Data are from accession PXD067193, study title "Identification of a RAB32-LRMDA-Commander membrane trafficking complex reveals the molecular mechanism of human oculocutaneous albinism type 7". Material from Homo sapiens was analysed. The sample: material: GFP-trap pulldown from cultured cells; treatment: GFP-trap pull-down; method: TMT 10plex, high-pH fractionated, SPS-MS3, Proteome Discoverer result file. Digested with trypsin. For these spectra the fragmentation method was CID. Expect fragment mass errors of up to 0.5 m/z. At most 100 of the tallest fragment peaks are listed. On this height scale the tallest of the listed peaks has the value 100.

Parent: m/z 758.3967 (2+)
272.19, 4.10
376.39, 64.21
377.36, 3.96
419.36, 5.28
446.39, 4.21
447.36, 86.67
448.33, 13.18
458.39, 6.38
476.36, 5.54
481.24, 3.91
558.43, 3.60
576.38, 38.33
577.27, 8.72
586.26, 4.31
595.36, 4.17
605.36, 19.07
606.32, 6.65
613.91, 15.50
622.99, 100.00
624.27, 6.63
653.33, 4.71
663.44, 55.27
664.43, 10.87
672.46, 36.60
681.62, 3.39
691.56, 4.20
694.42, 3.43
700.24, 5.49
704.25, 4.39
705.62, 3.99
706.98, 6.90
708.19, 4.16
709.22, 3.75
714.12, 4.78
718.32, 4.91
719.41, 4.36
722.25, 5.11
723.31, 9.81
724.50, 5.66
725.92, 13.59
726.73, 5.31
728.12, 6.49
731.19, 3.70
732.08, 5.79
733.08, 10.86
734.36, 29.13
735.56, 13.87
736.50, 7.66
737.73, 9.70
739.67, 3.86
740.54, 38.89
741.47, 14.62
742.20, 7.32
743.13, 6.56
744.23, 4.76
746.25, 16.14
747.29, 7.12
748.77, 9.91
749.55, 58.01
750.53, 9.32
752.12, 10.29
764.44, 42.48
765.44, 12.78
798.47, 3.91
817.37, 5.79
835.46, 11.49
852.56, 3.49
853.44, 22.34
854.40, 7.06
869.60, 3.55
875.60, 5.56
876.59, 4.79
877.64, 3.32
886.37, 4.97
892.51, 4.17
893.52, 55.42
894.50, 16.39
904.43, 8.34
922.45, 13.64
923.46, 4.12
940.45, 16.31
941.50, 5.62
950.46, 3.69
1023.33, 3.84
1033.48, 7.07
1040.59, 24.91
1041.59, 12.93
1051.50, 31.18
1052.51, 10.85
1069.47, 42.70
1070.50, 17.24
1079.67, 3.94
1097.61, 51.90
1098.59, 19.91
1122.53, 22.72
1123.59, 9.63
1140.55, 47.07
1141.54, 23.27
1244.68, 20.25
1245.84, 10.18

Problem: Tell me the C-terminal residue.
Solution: Lysine, K.

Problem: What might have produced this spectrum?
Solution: TAVFGFETSEAK[TMT6plex]
Match confidence: 99%
Also possible: none in contention

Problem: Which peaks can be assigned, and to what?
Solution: [(622.99, "y9^2+"), (447.36, "y2"), (376.39, "y1"), (749.55, "prec-H2O^2+"), (893.52, "y6"), (663.44, "y4"), (1097.61, "y8"), (1140.55, "b11"), (1069.47, "b10"), (764.44, "y5"), (576.38, "y3"), (672.46, "y10^2+"), (1051.50, "b10-H2O"), (734.36, "b7-H2O"), (1040.59, "y7"), (1141.54, "b11 isotope"), (1122.53, "b11-H2O"), (853.44, "b8"), (1244.68, "y9"), (1098.59, "y8 isotope"), (605.36, "b6-H2O"), (1070.50, "b10 isotope"), (894.50, "y6 isotope"), (940.45, "b9"), (922.45, "b9-H2O"), (1041.59, "y7 isotope"), (765.44, "y5 isotope"), (835.46, "b8-H2O"), (664.43, "y4 isotope"), (1052.51, "b10-H2O isotope"), (1245.84, "y9 isotope"), (1123.59, "b11-H2O isotope"), (577.27, "y3 isotope"), (854.40, "b8 isotope"), (606.32, "b6-H2O isotope"), (458.39, "b5-H2O"), (941.50, "b9 isotope"), (476.36, "b5"), (419.36, "b4"), (595.36, "a6"), (923.46, "b9-H2O isotope"), (272.19, "b3"), (377.36, "y1 isotope"), (1079.67, "y8-H2O"), (558.43, "y3-H2O")]

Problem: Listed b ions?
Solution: b3, b4, b5, b8, b9, b10 and b11.

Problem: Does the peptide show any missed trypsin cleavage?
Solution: None present.

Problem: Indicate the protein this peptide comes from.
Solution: Major vault protein (MVP, Q14764), residues 601 to 612.